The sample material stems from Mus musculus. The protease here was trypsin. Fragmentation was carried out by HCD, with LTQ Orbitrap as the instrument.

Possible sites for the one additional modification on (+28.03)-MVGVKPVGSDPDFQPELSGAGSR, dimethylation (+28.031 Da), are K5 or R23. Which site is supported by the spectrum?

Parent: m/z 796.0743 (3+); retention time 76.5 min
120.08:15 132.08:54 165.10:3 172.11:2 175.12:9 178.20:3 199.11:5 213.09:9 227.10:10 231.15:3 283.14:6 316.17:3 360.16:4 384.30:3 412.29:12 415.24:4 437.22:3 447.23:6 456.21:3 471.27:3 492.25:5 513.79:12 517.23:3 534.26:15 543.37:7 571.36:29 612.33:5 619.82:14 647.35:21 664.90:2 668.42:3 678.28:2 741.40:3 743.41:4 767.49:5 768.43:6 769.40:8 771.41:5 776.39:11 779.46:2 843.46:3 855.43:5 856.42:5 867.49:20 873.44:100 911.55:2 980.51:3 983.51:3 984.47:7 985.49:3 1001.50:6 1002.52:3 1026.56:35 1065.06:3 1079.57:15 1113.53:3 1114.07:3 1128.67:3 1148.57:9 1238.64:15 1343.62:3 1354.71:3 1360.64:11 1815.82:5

K5, not R23, is consistent with b5 at 571.36, y9 at 873.44 and b10 at 1026.56. So it is K5: (+28.03)-MVGVK(+28.03)PVGSDPDFQPELSGAGSR.

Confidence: fairly high, 90%
Assignments: imm. F (120.08) | a1 (132.08) | y1 (175.12) | internal-PE-CO (199.11) | internal-DP (213.09) | internal-PE (227.10) | a2 (231.15) | b3 (316.17) | internal-PDF (360.16) | internal-VGVK(+28.03) (412.29) | b4 (415.24) | y9++ (437.22) | y5 (447.23) | internal-PVGSD (456.21) | y10-H2O++ (492.25) | b10++ (513.79) | y6-NH3 (517.23) | y6 (534.26) | a5 (543.37) | b5 (571.36) | b12++ (619.82) | y7 (647.35) | b6 (668.42) | b7 (767.49) | y8 (776.39) | y9-H2O (855.43) | y9-NH3 (856.42) | y9 (873.44) | b9 (911.55) | y10-NH3 (984.47) | y10 (1001.50) | b10 (1026.56) | y22++ (1114.07) | y11 (1148.57) | b12 (1238.64) | y13-NH3 (1343.62) | y13 (1360.64)